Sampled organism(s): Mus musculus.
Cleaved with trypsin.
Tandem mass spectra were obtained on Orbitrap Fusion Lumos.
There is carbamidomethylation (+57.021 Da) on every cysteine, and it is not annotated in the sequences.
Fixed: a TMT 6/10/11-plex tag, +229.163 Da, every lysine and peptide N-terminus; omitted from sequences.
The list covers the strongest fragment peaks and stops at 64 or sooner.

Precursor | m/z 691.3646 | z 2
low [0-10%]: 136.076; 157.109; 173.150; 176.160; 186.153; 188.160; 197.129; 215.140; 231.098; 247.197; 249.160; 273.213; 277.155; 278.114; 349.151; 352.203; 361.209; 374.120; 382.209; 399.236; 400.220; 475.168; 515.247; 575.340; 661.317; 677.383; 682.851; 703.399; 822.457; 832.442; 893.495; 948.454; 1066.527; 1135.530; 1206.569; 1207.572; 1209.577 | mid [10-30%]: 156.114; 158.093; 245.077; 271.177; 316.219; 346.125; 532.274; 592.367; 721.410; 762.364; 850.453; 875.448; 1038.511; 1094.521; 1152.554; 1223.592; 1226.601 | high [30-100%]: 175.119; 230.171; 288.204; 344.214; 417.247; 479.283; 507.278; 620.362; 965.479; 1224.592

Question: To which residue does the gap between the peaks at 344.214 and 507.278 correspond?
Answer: A difference of 163.064 is observed; it matches tyrosine (Y), residue mass 163.063.

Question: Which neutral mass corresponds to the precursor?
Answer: A neutral mass of 1380.715 Da follows from (m/z − 1.00728) × 2.

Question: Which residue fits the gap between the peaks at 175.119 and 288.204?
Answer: Between the peaks lies a gap of 113.085, matching leucine or isoleucine (L/I), for which the residue mass is 113.084.

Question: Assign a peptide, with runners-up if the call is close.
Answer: NYITEDELR
Estimated confidence: 99%
Close rivals: none

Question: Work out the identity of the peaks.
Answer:
- Y immonium, 136.076
- y1-H2O, 157.109
- y1-NH3, 158.093
- y1, 175.119
- int. IT-H2O, 197.129
- int. IT, 215.140
- cleaved tag, 230.171
- int. TE, 231.098
- int. ED, 245.077
- int. YI-CO, 249.160
- y2-NH3, 271.177
- int. YI, 277.155
- y2, 288.204
- a1, 316.219
- b1, 344.214
- int. TED, 346.125
- int. EDE, 374.120
- y3-H2O, 399.236
- y3-NH3, 400.220
- y3, 417.247
- int. TEDE, 475.168
- a2, 479.283
- b2, 507.278
- y4-NH3, 515.247
- y4, 532.274
- a3, 592.367
- b3, 620.362
- y5, 661.317
- precursor-NH3²⁺, 682.851
- b4-H2O, 703.399
- b4, 721.410
- y6, 762.364
- a5, 822.457
- b5-H2O, 832.442
- b5, 850.453
- y7, 875.448
- b6-NH3, 948.454
- b6, 965.479
- y8, 1038.511
- a7, 1066.527
- b7, 1094.521

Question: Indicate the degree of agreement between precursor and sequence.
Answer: The mass error is +4.2 ppm, as the calculated m/z is 691.3617.

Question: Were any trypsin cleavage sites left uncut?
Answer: Missed cleavages: none.

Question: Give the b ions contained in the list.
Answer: b1, b2, b3, b4, b5, b6 and b7.